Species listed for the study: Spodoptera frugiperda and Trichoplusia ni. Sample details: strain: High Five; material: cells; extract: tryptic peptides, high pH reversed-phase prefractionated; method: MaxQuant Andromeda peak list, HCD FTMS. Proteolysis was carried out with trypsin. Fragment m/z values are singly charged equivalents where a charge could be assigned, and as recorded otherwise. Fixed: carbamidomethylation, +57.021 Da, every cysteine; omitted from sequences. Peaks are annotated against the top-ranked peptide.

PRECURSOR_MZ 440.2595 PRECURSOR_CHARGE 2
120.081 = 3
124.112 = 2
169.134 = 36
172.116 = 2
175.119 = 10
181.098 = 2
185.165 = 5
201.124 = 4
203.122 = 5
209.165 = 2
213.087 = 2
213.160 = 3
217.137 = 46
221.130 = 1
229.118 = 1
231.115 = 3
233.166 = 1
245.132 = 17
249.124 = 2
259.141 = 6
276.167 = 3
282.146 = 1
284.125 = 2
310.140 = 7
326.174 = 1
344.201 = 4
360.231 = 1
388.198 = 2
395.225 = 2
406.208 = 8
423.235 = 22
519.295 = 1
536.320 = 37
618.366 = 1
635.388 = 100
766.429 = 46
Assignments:
175.119,y1+ +R
276.167,y2+ +T
423.235,y3+ +F
536.320,y4+ +I
635.388,y5+ +V
766.429,y6+ +M
245.132,b2+ +IM
344.201,b3+ +V
259.141,y2-NH3+
406.208,y3-NH3+
519.295,y4-NH3+
618.366,y5-NH3+
217.137,a2+
185.165,internal VI-CO
203.122,internal MV-CO
213.160,internal VI
221.130,internal FT-CO
231.115,internal MV
249.124,internal FT
360.231,internal VIF
120.081,immonium F
Assignment: IMVIFTR (prob. 0.99)
Mods: none
Elemental formula: C41H70N10O9S
Monoisotopic mass: 878.5048 Da
Precursor mass error: -0.4 ppm
Share of listed intensity explained: 83%
Cleavages seen: 6 of 6
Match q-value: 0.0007
Measured neutral mass: 878.504 Da